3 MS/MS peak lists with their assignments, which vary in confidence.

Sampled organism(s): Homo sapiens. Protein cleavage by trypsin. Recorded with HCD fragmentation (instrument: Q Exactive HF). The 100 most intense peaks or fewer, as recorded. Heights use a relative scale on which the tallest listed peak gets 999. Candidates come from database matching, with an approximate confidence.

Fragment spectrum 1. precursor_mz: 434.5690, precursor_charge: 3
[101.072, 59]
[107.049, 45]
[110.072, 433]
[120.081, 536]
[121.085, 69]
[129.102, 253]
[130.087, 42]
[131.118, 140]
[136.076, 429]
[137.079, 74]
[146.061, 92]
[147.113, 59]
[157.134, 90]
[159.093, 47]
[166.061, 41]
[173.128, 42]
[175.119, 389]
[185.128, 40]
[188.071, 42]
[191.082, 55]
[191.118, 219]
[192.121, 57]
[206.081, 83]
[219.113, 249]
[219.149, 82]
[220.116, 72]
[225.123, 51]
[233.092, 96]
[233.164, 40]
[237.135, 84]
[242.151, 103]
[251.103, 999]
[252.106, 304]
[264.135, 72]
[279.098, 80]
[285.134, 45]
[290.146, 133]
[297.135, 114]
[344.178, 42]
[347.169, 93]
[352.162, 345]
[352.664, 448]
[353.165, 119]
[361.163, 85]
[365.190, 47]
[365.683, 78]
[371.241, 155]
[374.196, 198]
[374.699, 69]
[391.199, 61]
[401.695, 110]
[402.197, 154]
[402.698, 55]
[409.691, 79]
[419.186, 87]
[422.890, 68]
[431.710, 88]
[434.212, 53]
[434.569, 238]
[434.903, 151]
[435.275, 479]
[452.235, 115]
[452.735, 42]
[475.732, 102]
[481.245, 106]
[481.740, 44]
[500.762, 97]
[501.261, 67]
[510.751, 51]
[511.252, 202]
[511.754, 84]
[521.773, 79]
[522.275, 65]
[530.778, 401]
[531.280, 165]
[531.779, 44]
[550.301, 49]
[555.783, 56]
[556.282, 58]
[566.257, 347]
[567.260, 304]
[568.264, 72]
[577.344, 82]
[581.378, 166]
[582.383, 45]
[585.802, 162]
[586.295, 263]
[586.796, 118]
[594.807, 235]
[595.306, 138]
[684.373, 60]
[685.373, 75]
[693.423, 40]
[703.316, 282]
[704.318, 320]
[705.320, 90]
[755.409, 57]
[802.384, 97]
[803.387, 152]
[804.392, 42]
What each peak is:
175.119	y1
371.241	y3
581.378	y5
431.710	y7 2+
481.245	y8 2+
530.778	y9 2+
594.807	y10 2+
242.151	b2
521.773	y9-H2O 2+
585.802	y10-H2O 2+
586.295	y10-NH3 2+
225.123	b2-NH3
703.316	b6-H2O
434.569	precursor 3+
101.072	imm Q
434.903	precursor 3+ M+1
522.275	y9-H2O 2+ M+1
531.280	y9 2+ M+1
531.779	y9 2+ M+2
582.383	y5 M+1
586.796	y10-NH3 2+ M+1
595.306	y10 2+ M+1
Assignment: LQVVDQPLPVR + a calcium ion in place of two protons (+37.947 Da) (site open) (confidence 90%)
Taxon: Homo sapiens

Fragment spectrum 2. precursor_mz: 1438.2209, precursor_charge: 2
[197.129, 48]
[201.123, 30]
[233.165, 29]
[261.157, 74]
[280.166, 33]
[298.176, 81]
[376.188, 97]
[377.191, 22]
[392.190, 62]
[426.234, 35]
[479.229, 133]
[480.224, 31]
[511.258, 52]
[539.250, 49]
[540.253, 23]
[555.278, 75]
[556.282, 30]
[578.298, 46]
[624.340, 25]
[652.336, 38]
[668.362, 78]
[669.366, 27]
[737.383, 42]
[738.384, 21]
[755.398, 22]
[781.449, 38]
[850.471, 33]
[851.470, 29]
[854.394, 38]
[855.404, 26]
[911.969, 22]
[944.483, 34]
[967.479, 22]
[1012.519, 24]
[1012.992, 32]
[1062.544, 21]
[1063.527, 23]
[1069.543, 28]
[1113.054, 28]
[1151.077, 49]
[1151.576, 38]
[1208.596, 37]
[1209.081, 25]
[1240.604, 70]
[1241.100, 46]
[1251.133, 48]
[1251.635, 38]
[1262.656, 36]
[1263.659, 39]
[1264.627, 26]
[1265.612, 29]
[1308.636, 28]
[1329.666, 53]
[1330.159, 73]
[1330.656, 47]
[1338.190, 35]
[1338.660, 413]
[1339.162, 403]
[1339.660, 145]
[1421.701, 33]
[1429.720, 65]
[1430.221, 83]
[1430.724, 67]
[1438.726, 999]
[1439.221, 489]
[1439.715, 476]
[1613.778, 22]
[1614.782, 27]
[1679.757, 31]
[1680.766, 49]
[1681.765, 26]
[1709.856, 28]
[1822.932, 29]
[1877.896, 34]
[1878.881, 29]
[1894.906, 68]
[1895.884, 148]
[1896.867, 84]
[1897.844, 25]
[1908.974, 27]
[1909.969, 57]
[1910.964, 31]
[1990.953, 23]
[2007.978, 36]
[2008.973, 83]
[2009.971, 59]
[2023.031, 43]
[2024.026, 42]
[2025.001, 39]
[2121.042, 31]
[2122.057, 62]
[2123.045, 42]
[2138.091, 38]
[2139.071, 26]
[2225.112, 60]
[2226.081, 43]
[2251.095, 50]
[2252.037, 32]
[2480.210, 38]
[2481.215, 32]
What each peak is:
1908.974	y17
261.157	b2
376.188	b3
539.250	b4
652.336	b5
854.394	b7
967.479	b8
2025.001	b18-NH3
1012.992	b18-NH3 2+
1063.527	b19-NH3 2+
233.165	a2
511.258	a4
624.340	a5
1429.720	precursor-NH3 2+
377.191	b3 M+1
540.253	b4 M+1
855.404	b7 M+1
1430.221	precursor-NH3 2+ M+1
1430.724	precursor-NH3 2+ M+2
1909.969	y17 M+1
1910.964	y17 M+2
Assignment: FLDYLSDLCVSM[+15.9949]NKSIPVTQELICK (confidence 65%); or anything else (confidence 35%)

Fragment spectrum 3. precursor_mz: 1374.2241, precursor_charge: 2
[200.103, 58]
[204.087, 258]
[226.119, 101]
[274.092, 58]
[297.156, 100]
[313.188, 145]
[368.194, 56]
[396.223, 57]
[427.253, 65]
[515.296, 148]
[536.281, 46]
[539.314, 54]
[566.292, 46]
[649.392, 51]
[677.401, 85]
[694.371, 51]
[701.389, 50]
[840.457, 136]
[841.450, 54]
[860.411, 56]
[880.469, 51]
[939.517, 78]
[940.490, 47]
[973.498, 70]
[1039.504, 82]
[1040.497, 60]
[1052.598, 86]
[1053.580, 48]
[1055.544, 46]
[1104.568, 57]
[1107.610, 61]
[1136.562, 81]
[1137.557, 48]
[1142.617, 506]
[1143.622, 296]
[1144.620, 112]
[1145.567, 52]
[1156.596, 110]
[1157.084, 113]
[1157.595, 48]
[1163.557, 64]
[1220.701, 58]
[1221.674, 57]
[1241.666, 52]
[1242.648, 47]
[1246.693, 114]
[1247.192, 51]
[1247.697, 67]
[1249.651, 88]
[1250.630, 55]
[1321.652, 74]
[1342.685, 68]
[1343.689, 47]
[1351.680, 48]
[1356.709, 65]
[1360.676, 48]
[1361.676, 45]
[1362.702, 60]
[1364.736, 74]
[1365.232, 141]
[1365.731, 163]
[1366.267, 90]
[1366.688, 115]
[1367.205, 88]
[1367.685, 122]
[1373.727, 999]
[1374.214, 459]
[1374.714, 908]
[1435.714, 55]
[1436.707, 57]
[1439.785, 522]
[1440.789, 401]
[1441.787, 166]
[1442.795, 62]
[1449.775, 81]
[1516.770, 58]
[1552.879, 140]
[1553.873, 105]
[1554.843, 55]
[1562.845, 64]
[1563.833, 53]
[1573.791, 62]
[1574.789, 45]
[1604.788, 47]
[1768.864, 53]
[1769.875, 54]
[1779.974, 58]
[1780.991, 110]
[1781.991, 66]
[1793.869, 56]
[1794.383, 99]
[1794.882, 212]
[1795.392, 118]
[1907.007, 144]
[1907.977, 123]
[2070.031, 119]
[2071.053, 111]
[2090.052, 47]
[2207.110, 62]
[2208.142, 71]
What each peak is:
860.411	y7
973.498	y8
1136.562	y9
1249.651	y10
1362.702	y11
1449.775	y12
1562.845	y13
1907.007	y16
2070.031	y17
2207.110	y18
427.253	b4
677.401	b6
840.457	b7
1055.544	b9
1366.688	b12-H2O
1367.685	b12-NH3
1364.736	precursor-H2O 2+
1365.232	precursor-NH3 2+
1137.557	y9 M+1
1365.731	precursor-NH3 2+ M+1
Assignment: AILELHYSQELSLLYLLQDDVDR at M+1 (confidence 99%)
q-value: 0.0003
Taxon: Homo sapiens
Stretches of unproven order: A1-E4, S8-Q9, L17-R23